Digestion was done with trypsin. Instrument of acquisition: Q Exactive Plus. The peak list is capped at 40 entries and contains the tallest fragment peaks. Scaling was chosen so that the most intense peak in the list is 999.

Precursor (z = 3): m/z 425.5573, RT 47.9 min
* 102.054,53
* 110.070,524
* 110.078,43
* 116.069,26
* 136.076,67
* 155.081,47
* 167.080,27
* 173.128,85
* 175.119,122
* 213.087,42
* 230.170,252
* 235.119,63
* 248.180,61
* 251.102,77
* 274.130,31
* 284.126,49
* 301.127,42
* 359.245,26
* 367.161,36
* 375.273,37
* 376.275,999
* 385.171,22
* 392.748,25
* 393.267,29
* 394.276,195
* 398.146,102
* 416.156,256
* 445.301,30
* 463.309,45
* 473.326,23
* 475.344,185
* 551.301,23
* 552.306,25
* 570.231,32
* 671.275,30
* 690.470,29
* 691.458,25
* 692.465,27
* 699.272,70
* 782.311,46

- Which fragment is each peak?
  376.28 (y1); 475.34 (y2); 416.16 (b3); 570.23 (b5); 699.27 (b6); 359.25 (y1-NH3); 398.15 (b3-H2O); 782.31 (b7-H2O); 251.10 (a2); 671.28 (a6); 155.08 (internal PG); 235.12 (internal HP); 284.13 (internal PGE); 301.13 (internal YH); 385.17 (internal PGET); 102.05 (immonium E); 110.07 (immonium H); 136.08 (immonium Y); 230.17 (tag ion)

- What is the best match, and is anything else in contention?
  DYHPGETVK[TMT6plex] - secure, 99%

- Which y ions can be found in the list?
  y1 and y2.

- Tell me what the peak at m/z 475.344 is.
  The ion observed at m/z 475.344 is y2. It represents the last 2 residues (VK), charge 1+.

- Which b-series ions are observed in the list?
  b3, b5 and b6.

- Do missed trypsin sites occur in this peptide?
  There are none.